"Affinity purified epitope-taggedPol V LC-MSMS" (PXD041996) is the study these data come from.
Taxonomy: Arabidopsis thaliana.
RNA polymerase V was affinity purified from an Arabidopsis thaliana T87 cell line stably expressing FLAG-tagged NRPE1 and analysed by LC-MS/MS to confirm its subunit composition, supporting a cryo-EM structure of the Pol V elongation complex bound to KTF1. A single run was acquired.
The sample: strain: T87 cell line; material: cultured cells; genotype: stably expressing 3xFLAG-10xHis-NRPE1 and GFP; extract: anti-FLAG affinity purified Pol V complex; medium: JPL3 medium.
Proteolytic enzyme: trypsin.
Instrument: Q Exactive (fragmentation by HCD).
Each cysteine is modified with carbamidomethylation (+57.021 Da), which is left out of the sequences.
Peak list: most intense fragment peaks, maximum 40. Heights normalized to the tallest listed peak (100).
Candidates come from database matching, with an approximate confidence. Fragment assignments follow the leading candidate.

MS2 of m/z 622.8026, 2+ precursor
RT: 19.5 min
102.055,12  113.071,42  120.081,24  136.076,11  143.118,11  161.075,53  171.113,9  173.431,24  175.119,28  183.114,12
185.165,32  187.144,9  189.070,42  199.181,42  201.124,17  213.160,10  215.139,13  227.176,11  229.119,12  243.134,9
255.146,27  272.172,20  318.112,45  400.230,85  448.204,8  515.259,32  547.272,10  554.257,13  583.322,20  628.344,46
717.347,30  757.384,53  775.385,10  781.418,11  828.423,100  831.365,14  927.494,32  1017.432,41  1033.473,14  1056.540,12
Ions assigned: y1 = 175.119 | y2 = 272.172 | y4 = 400.230 | y5 = 515.259 | y6 = 628.344 | y7 = 757.384 | y8 = 828.423 | y9 = 927.494 | y10 = 1056.540 | b2 = 189.070 | b3 = 318.112 | y2-NH3 = 255.146 | a2 = 161.075 | internal-VA-CO = 143.118 | internal-VA = 171.113 | internal-EV-CO = 201.124 | internal-EI-CO = 215.139 | internal-EV = 229.119 | internal-EI = 243.134 | Imm-E = 102.055
Ranked matches:
* GMEVAEIDGAPR | 0.99
PTMs: none
Theoretical neutral mass: 1243.5867 Da
Precursor mass error: +3.2 ppm
Backbone bonds with an ion: 9 of 11
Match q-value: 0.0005
Species: Arabidopsis thaliana
Measured neutral mass: 1243.591 Da
Stretches of unproven order: G1-M2, G9-A10